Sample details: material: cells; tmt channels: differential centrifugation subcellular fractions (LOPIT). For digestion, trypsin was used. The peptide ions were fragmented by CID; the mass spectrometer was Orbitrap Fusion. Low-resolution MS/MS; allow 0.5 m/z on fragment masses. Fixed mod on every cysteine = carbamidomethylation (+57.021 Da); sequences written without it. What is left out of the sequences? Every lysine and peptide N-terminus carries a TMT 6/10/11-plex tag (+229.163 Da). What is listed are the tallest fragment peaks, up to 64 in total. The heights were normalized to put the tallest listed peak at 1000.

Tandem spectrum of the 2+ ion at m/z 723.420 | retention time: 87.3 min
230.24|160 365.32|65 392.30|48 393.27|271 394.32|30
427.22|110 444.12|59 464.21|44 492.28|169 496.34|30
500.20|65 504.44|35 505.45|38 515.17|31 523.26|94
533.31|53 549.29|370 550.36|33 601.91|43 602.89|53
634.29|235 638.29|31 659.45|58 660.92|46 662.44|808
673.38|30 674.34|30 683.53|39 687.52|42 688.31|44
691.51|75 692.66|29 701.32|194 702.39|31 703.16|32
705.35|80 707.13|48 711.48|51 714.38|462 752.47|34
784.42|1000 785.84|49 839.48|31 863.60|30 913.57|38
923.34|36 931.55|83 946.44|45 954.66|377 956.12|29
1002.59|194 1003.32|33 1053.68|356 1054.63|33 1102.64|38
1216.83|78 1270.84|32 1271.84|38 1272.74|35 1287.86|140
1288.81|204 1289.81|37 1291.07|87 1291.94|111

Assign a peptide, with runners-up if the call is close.
YVGIPTAAPATR - 0.99

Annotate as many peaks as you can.
y4+: 444.12
y5+: 515.17
y7+: 687.52
y8+: 784.42
y10+: 954.66
y11+: 1053.68
b1+: 393.27
b2+: 492.28
b3+: 549.29
b4+: 662.44
b7+: 931.55
b8+: 1002.59
b11+: 1271.84
y4-NH3+: 427.22
b7-H2O+: 913.57
a1+: 365.32
a2+: 464.21
a4+: 634.29
p-H2O++: 714.38
b1+ M+1: 394.32
b3+ M+1: 550.36
y11+ M+1: 1054.63
b11+ M+1: 1272.74

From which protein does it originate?
Uncharacterized protein (PAPYR_6799, A0ABQ8UEF0), residues 219 to 230.

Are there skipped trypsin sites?
Missed cleavages: none.

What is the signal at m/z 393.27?
Ion: b1+. m/z: 393.27. Corresponds to the first residue (Y), charge 1+.

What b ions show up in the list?
b1, b2, b3, b4, b7, b8 and b11.